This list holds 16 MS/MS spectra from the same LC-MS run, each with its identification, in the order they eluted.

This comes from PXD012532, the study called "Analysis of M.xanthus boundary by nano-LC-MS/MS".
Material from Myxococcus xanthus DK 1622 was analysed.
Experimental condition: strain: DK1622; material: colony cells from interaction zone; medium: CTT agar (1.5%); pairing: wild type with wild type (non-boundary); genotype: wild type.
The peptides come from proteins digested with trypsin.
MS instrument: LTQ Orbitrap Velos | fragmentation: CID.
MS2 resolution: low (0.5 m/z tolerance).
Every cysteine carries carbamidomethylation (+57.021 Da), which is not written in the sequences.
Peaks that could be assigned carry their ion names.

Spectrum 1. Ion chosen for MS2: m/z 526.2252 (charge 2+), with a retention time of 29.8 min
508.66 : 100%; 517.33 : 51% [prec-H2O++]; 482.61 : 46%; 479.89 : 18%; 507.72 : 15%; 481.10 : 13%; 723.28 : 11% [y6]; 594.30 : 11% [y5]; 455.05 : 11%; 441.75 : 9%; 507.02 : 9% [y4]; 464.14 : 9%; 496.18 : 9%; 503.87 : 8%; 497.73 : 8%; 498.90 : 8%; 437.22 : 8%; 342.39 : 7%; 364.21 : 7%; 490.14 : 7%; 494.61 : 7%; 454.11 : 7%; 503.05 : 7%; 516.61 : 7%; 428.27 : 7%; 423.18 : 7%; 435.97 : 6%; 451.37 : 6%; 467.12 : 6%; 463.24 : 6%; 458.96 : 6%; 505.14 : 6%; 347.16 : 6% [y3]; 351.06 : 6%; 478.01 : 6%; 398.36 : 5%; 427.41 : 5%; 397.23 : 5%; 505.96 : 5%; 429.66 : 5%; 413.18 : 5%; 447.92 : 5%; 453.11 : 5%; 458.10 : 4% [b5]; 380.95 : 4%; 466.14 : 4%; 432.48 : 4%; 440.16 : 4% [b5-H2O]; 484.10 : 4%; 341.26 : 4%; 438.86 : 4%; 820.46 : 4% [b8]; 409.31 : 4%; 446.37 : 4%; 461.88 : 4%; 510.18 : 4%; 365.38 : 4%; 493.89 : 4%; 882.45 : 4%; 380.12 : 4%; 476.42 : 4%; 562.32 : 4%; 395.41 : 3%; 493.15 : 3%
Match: LGSAESCDGR 0.99

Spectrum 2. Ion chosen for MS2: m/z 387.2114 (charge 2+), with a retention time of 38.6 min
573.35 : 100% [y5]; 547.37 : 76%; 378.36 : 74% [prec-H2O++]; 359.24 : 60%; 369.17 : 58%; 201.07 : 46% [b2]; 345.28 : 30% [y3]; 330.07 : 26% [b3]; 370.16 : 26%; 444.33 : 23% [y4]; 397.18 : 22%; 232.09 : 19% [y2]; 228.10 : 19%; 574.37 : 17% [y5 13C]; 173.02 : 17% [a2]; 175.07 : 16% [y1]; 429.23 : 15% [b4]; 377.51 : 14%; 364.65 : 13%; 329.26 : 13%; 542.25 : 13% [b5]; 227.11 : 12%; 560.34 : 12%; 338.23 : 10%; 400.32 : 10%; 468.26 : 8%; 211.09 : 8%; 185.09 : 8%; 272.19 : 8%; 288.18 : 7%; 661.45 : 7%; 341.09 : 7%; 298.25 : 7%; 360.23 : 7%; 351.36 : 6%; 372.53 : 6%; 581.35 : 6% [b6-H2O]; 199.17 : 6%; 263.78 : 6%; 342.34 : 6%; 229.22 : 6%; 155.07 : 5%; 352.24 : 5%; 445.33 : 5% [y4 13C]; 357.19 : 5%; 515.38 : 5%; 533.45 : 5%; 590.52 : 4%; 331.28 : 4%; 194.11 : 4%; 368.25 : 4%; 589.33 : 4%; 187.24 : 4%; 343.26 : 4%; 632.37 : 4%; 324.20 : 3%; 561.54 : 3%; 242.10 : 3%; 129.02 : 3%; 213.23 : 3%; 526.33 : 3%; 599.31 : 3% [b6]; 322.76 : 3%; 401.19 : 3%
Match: AEEVLGR 0.99

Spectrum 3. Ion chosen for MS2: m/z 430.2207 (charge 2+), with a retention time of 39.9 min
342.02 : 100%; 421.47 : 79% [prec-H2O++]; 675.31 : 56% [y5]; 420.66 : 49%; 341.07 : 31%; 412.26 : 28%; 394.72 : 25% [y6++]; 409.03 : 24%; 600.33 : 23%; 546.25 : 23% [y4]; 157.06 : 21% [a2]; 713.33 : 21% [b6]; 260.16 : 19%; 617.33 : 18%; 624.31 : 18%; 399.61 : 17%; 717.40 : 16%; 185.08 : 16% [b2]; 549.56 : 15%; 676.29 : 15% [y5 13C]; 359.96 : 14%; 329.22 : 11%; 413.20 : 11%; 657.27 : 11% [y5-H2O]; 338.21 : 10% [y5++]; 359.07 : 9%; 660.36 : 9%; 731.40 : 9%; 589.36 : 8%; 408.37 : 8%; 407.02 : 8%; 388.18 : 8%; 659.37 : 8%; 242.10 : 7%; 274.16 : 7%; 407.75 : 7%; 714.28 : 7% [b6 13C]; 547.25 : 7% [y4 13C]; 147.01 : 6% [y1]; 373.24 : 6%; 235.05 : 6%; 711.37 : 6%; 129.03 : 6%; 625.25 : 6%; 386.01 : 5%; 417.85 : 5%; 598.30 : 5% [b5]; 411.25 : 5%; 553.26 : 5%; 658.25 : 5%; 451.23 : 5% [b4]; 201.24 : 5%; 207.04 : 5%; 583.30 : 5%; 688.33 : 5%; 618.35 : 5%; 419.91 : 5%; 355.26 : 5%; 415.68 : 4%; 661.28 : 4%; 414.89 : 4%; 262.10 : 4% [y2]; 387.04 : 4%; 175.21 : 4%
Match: ALEHFDK 0.99

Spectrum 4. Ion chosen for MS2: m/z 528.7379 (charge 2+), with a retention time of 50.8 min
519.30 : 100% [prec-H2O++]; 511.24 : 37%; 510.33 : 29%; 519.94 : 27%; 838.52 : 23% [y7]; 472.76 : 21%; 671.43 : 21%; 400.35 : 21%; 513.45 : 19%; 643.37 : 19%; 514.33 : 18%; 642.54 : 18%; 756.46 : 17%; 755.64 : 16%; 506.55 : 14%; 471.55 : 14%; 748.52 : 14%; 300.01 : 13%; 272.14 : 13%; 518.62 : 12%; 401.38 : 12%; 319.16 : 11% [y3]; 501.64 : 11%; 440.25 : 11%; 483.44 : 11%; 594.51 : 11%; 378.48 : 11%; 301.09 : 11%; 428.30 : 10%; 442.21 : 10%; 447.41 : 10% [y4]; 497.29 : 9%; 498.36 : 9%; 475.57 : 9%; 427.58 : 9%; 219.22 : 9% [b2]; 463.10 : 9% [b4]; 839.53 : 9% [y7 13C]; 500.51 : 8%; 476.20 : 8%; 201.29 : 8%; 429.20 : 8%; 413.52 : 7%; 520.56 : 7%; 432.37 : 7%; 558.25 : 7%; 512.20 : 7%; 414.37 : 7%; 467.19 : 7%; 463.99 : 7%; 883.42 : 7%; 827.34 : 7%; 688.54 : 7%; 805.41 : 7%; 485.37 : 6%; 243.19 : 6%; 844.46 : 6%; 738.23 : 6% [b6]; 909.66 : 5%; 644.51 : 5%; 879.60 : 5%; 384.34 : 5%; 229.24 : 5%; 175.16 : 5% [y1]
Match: FADEFQSGR 0.90

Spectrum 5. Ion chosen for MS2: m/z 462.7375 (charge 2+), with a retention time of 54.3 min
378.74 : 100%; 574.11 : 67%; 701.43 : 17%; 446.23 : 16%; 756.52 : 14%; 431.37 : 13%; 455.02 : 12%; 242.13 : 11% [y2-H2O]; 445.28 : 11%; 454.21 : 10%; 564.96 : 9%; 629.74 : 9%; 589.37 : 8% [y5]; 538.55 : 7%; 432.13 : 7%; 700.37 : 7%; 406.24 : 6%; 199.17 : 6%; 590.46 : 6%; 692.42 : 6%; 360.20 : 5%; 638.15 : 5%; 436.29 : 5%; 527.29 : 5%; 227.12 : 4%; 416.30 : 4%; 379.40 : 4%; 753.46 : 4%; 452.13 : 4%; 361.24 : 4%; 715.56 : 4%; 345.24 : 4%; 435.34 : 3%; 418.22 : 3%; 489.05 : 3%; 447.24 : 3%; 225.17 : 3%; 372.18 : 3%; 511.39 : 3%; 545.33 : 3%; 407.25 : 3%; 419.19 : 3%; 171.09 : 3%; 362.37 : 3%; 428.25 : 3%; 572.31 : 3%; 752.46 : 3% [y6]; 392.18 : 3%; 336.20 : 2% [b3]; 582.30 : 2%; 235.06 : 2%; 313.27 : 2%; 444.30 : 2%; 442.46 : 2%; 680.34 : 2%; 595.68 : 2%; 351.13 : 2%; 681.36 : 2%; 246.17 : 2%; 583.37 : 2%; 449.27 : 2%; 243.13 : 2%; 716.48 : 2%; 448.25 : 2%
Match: DGYEVTLK 0.90

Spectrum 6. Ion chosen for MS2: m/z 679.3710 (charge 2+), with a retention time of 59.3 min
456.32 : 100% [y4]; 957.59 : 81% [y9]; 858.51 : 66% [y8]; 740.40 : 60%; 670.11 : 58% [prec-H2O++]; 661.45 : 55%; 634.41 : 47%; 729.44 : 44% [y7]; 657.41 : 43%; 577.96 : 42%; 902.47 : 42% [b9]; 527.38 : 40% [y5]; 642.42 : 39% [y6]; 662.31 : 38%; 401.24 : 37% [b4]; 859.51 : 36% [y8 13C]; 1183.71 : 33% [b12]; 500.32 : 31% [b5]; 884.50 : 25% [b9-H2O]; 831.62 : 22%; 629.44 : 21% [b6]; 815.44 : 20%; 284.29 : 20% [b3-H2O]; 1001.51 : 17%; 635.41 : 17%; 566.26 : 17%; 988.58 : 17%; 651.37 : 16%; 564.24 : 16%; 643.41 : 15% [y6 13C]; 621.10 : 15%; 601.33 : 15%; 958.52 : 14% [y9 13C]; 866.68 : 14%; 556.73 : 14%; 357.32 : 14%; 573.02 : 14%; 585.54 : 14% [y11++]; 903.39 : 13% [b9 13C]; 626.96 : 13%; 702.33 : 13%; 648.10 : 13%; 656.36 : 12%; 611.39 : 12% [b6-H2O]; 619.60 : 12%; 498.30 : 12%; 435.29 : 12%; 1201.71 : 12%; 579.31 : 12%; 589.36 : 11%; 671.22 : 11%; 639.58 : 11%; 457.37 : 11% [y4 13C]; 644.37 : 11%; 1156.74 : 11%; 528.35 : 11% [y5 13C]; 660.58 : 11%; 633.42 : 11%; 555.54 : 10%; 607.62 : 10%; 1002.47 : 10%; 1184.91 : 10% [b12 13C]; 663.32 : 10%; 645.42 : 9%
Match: STLVVESDAPAIR 0.99

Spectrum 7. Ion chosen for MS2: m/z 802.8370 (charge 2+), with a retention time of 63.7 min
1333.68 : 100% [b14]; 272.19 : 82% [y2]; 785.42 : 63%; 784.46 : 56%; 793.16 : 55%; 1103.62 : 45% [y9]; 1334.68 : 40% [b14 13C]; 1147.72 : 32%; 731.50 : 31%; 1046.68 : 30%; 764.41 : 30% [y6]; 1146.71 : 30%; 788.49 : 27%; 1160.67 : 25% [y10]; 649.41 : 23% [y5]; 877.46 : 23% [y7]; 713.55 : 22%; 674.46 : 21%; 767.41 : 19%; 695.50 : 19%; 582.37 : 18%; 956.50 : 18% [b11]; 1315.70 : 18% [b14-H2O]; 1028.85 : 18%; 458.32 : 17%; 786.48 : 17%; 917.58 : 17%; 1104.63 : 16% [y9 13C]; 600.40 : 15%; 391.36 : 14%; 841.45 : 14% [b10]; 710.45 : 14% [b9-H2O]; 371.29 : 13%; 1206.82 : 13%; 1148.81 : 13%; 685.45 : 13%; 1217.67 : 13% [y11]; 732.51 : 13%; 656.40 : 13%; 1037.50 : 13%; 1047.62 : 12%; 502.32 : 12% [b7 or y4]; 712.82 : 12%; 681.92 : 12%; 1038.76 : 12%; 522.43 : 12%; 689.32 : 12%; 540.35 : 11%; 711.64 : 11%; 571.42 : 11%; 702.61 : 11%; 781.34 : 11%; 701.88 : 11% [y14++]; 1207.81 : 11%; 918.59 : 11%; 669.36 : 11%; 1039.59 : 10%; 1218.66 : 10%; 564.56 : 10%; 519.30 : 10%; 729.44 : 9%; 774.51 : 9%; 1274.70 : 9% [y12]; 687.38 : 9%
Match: SDAGGGGPELDFDDPR 0.90

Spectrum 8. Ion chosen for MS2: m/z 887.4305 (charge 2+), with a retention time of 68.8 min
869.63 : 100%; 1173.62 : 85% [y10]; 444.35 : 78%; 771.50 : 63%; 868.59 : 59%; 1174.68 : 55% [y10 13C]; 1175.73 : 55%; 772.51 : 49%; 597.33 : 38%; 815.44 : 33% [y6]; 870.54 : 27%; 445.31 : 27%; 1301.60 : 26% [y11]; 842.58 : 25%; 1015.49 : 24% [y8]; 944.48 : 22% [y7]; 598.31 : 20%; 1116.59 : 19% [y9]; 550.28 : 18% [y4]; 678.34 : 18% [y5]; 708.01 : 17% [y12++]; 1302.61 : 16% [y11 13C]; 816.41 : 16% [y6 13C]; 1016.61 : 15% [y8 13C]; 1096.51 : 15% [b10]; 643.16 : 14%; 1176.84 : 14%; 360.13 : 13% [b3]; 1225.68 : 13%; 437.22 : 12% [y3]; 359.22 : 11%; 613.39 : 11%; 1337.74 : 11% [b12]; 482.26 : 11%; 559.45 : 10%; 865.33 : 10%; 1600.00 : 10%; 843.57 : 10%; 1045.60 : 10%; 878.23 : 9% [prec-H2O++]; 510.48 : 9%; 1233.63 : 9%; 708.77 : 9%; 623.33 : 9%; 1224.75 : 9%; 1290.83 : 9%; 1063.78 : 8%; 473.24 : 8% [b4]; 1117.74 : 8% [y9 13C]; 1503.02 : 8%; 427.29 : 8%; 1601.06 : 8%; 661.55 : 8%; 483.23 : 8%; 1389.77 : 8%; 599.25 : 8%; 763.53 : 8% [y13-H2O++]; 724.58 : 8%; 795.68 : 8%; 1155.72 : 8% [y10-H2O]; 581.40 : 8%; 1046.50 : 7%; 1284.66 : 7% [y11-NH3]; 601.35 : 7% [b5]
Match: MVELQGTAEHQLFDR 0.99

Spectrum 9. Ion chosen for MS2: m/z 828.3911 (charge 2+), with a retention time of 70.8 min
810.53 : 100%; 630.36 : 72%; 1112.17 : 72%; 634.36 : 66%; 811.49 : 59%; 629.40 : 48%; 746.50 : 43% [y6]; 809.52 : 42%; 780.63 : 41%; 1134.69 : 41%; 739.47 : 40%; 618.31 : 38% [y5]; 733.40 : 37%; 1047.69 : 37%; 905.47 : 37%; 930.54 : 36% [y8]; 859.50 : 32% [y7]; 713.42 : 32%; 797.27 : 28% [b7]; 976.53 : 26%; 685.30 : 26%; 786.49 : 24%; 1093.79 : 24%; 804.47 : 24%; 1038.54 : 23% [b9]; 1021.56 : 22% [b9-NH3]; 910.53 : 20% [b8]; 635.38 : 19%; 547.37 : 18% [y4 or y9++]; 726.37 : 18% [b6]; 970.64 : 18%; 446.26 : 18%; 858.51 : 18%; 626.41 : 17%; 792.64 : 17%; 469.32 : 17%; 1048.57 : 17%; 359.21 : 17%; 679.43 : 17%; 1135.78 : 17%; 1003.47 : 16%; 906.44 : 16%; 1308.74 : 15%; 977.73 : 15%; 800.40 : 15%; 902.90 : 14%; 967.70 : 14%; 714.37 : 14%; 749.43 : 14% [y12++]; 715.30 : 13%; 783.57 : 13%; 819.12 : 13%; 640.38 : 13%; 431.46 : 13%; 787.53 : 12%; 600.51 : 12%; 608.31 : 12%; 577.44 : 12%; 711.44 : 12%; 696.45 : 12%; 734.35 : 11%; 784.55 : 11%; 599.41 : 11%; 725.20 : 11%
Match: SAFEQYALQAENER 0.98

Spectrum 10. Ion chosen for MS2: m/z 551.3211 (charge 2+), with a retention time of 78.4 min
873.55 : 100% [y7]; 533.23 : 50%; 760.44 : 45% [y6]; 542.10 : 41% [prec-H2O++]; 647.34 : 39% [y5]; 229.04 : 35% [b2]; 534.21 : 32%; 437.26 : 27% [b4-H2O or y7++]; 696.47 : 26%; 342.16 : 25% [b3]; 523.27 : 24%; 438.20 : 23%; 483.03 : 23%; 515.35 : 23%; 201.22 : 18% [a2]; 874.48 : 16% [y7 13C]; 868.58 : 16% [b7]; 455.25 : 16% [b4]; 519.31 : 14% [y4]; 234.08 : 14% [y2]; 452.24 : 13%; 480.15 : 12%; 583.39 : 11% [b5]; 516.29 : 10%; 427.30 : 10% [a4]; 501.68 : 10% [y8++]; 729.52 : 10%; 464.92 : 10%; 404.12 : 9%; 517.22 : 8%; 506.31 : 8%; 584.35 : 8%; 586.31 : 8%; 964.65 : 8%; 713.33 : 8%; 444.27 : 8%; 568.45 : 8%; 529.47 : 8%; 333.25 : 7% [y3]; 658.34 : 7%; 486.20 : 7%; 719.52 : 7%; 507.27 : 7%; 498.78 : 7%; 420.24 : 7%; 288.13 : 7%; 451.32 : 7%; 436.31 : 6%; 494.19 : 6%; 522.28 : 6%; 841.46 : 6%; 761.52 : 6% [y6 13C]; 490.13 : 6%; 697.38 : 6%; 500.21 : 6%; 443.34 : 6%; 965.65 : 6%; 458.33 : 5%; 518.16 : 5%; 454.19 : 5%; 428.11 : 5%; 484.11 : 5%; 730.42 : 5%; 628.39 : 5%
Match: VELIQWVSK 0.99

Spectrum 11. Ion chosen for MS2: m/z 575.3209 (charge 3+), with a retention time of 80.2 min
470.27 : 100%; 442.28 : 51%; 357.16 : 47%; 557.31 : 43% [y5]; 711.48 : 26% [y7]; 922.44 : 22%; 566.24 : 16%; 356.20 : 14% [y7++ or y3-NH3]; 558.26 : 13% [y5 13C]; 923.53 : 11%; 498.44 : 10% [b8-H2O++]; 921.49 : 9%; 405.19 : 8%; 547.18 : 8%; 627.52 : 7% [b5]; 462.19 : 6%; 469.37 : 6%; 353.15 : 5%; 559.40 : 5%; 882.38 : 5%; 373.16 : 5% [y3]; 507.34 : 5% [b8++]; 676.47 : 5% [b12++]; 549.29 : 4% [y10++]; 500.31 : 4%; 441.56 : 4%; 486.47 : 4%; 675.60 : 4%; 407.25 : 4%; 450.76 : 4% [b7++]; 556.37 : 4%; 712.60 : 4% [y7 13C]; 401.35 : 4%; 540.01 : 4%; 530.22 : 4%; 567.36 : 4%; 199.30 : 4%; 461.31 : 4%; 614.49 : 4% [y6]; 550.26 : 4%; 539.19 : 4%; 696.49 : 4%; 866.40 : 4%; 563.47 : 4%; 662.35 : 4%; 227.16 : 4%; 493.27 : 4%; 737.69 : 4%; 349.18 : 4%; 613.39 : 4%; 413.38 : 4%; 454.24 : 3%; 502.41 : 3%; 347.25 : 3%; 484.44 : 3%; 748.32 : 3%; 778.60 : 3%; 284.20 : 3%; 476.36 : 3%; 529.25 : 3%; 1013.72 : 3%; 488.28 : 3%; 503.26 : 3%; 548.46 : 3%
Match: REIEVWSLPGAIPEK 0.95

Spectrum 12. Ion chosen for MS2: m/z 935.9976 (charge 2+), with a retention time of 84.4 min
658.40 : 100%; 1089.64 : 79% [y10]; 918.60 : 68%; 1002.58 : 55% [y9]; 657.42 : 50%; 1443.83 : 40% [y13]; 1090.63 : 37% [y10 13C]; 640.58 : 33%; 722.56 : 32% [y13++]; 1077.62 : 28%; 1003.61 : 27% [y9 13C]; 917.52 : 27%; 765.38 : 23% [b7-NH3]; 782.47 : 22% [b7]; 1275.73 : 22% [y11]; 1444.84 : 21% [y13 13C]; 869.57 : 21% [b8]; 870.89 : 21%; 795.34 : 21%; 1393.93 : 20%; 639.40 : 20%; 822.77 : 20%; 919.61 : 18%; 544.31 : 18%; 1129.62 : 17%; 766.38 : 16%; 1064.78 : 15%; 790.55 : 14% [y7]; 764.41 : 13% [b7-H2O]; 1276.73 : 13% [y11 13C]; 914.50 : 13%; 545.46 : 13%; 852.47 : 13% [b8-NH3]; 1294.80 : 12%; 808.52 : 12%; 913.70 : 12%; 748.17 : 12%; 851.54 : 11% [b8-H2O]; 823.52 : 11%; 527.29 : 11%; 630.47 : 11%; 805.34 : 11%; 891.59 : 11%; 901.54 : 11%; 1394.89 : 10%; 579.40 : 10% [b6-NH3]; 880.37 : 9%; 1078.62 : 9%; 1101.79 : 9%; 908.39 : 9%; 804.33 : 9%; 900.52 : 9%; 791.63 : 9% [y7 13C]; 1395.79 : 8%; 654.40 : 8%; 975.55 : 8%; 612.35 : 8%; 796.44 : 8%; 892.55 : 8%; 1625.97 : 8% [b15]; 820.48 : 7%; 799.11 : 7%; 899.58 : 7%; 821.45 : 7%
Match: LLNSPAWSPDGQFIVAR 0.99

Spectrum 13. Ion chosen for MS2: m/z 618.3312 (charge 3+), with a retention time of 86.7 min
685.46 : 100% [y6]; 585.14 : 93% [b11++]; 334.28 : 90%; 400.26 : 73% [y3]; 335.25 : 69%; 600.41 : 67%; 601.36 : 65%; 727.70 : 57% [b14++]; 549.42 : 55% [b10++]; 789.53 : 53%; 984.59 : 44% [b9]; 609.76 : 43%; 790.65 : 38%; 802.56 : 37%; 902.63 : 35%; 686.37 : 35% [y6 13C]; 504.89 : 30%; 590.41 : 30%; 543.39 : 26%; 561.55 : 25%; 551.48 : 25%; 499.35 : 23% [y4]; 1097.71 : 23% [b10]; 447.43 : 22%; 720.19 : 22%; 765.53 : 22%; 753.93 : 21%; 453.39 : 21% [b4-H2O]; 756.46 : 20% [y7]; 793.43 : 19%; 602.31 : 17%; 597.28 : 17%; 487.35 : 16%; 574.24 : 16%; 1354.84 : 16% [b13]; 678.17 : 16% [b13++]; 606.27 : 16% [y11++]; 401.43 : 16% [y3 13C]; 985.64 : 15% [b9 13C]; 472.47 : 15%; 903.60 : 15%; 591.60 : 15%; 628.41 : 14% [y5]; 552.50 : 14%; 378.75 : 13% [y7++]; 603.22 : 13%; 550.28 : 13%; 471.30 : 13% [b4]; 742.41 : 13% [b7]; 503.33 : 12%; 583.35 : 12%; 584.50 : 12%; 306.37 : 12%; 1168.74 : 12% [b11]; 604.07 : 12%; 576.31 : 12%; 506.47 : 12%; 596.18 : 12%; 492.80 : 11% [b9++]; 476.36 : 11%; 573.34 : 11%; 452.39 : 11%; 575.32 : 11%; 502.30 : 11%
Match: LLEDGDVLELAGEVPQR 0.99

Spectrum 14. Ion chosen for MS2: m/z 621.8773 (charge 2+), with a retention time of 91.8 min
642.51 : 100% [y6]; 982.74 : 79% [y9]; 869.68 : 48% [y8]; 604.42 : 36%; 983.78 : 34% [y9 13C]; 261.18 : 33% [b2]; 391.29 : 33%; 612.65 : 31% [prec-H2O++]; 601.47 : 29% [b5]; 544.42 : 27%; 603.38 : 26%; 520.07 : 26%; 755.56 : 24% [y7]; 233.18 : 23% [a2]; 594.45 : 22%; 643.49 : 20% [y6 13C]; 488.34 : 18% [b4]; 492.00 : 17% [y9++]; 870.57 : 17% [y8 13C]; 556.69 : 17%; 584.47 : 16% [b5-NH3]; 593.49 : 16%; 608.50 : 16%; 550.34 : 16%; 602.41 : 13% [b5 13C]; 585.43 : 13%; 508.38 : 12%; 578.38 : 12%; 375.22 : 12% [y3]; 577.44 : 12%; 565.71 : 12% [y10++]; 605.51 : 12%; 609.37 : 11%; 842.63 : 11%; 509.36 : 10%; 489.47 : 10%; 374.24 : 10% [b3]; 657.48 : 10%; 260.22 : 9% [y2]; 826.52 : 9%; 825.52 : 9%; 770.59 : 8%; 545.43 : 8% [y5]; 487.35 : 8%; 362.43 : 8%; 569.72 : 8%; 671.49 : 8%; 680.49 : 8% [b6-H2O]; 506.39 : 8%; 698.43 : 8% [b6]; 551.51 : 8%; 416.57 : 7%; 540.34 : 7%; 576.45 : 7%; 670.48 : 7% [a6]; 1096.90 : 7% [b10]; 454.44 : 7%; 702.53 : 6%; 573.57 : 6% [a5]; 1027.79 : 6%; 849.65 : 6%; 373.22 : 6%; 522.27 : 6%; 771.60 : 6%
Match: LFLNLPVADLK 0.99

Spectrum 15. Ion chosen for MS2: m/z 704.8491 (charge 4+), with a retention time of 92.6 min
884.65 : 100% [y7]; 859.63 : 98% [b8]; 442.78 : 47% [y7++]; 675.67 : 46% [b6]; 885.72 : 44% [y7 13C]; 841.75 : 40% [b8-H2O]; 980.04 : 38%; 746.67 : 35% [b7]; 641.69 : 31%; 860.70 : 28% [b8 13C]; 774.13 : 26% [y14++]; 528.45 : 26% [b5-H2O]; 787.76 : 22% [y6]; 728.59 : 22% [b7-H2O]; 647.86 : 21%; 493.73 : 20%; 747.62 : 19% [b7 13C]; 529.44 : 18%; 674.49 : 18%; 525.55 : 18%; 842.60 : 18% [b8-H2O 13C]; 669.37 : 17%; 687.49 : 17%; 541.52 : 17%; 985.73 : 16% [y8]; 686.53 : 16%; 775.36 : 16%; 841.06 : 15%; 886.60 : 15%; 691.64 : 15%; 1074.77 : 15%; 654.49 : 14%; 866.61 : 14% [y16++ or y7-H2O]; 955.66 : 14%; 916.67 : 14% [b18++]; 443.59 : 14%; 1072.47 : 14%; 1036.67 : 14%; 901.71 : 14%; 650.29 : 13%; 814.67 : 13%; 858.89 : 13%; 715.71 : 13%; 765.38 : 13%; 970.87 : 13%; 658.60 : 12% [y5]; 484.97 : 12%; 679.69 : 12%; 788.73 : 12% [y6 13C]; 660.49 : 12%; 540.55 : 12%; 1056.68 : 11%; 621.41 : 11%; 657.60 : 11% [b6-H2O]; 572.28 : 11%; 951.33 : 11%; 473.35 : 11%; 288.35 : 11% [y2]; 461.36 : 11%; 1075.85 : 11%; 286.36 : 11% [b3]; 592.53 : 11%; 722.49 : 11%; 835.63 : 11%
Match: ALTLFEALPEGQEGACGSTPEEQLLR 0.99

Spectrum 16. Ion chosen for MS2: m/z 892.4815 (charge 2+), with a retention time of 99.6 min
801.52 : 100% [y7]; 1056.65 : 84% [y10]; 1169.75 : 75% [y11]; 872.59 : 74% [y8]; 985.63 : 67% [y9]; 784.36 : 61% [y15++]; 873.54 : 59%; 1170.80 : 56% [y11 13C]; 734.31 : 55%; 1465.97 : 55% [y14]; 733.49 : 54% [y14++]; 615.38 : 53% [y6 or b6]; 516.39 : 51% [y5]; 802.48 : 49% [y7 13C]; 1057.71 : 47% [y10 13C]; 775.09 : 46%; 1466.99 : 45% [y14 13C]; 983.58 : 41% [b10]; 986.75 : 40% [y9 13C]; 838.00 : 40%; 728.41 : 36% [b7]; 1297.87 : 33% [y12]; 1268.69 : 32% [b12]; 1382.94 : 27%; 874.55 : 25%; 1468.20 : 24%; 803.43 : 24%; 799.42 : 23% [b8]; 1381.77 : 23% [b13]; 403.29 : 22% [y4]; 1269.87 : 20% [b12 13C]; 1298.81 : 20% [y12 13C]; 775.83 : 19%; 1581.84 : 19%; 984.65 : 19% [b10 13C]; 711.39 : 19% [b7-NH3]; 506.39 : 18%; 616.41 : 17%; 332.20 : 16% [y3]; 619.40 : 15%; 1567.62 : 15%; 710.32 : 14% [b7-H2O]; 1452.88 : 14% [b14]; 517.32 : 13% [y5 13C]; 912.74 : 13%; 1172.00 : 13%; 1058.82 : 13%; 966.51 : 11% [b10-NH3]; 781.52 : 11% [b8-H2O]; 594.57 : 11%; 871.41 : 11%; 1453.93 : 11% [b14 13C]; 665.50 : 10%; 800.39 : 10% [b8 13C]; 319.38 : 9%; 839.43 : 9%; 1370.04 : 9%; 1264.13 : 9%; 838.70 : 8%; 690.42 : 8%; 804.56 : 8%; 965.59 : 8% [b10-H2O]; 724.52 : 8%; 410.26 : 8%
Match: GCTPAQLALAWVLAQGK 0.99